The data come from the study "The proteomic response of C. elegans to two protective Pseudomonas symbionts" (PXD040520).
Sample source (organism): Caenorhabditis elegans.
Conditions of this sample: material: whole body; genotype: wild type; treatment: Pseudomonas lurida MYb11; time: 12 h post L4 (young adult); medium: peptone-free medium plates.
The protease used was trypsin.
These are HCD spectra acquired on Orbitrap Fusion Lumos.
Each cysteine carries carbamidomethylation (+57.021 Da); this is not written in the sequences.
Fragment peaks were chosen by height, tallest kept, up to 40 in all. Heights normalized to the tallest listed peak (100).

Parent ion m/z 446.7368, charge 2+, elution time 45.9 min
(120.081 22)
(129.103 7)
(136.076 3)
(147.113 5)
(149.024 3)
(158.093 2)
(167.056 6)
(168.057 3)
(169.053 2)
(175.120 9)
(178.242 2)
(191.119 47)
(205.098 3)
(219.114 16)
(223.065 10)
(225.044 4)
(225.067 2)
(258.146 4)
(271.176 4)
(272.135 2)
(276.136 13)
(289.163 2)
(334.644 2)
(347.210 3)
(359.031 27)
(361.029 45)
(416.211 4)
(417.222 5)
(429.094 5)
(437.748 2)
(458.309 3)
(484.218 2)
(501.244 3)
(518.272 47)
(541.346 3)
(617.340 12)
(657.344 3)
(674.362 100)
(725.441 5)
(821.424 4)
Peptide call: AFGVTQNR
Confidence in the match: 99%
Alternative assignments: none close
Mods: none
Monoisotopic mass: 891.4563 Da
Matched intensity: 65%
Bonds covered: 7 of 7
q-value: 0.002
Order taken from the database: none
Peak assignments:
(120.081 22) <Imm-F>
(129.103 7) <?>
(136.076 3) <?>
(147.113 5) <?>
(149.024 3) <?>
(158.093 2) <y1-NH3>
(167.056 6) <?>
(168.057 3) <?>
(169.053 2) <?>
(175.120 9) <y1>
(178.242 2) <?>
(191.119 47) <a2>
(205.098 3) <int. FG>
(219.114 16) <b2>
(223.065 10) <?>
(225.044 4) <?>
(225.067 2) <?>
(258.146 4) <int. GVT>
(271.176 4) <?>
(272.135 2) <y2-NH3>
(276.136 13) <b3>
(289.163 2) <y2>
(334.644 2) <?>
(347.210 3) <?>
(359.031 27) <?>
(361.029 45) <?>
(416.211 4) <?>
(417.222 5) <y3>
(429.094 5) <?>
(437.748 2) <?>
(458.309 3) <?>
(484.218 2) <?>
(501.244 3) <y4-NH3>
(518.272 47) <y4>
(541.346 3) <?>
(617.340 12) <y5>
(657.344 3) <?>
(674.362 100) <y6>
(725.441 5) <?>
(821.424 4) <y7>